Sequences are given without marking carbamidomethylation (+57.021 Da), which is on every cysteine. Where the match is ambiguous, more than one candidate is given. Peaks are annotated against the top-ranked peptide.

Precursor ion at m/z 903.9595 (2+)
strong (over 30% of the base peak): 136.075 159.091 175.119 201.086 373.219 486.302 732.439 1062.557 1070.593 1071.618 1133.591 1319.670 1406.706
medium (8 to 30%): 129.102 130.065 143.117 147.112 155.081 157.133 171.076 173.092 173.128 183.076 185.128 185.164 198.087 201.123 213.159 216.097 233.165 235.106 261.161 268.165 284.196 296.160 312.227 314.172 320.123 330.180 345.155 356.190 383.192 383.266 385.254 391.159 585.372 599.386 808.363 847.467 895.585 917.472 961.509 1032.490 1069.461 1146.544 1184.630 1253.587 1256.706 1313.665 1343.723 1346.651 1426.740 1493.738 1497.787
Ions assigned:
175.12 y1 +R
373.22 y3 +PT
486.30 y4 +L
585.37 y5 +V
732.44 y6 +F
847.47 y7 +D
961.51 y8 +N
1062.56 y9 +T
1133.59 y10 +A
1319.67 y11 +W
1406.71 y12 +S
1493.74 y13 +S
201.09 b2 +EA
314.17 b3 +L
356.19 y3-NH3
183.08 b2-H2O
296.16 b3-H2O
383.19 b4-H2O
173.09 a2
157.13 internal AL-CO
173.13 internal LS-CO
185.13 internal AL
185.16 internal VL-CO
198.09 internal TN-H2O
201.12 internal LS
213.16 internal VL
216.10 internal TN
345.16 internal SWA
159.09 imm(W)
Candidate peptides:
#1 EALSSWATNDFVLPTR | 0.99
Molecular formula: C81H123N21O26
Theoretical neutral mass: 1805.8948 Da
Mass error: +5.3 ppm
Source protein: Uncharacterized protein (PTTT1_LOCUS50043, A0A8J9TE04)
Protein's organism: Phaeodactylum tricornutum
Residues whose order the peaks leave open: E1-A2, P14-T15

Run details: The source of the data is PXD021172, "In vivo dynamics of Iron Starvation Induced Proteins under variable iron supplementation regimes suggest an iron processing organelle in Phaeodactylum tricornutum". The specimen is from Phaeodactylum tricornutum. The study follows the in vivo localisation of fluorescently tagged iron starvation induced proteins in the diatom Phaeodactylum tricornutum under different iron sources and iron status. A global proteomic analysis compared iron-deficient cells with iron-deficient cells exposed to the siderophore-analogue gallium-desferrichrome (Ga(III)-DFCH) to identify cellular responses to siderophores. Sample conditions: material: cells. Proteolytic enzyme: trypsin. MS instrument: Q Exactive Plus.